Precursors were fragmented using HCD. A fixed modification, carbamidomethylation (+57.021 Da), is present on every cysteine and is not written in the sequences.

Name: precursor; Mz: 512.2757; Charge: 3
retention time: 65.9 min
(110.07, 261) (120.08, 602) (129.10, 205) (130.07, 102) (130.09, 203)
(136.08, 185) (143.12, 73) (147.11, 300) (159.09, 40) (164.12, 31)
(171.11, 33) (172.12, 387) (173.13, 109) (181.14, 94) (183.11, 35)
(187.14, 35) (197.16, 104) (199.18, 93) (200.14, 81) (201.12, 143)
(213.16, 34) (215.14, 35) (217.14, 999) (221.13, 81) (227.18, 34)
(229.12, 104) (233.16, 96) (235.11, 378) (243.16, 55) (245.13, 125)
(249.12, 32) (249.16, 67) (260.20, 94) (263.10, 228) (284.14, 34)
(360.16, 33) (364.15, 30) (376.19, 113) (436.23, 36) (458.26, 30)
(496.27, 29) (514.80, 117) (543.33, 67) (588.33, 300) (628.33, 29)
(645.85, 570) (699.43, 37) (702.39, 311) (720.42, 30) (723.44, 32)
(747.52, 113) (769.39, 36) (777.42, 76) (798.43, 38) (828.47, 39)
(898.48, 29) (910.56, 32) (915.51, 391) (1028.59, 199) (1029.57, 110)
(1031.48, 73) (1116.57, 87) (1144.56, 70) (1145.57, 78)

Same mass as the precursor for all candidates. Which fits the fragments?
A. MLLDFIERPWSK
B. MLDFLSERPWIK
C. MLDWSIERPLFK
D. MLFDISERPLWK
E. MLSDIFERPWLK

Answer: B, MLDFLSERPWIK.

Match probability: 99%
Peak assignments: 217.14 = a2 | 120.08 = imm(F) | 645.85 = y10²⁺ | 915.51 = y7 | 235.11 = int(DF-CO) | 702.39 = y11²⁺ | 147.11 = y1 | 588.33 = y9²⁺ | 263.10 = int(DF) | 129.10 = y1-H2O | 130.09 = y1-NH3 | 1028.59 = y8 | 201.12 = int(LS) | 245.13 = b2 | 514.80 = y8²⁺ | 376.19 = int(LDF) | 173.13 = int(LS-CO) | 229.12 = int(LD) | 260.20 = y2 | 543.33 = y4 | 159.09 = imm(W) | 828.47 = y6 | 699.43 = y5 | 183.11 = int(LS-H2O) | 284.14 = int(PW) | 360.16 = b3 | 458.26 = y7²⁺ | 898.48 = y7-NH3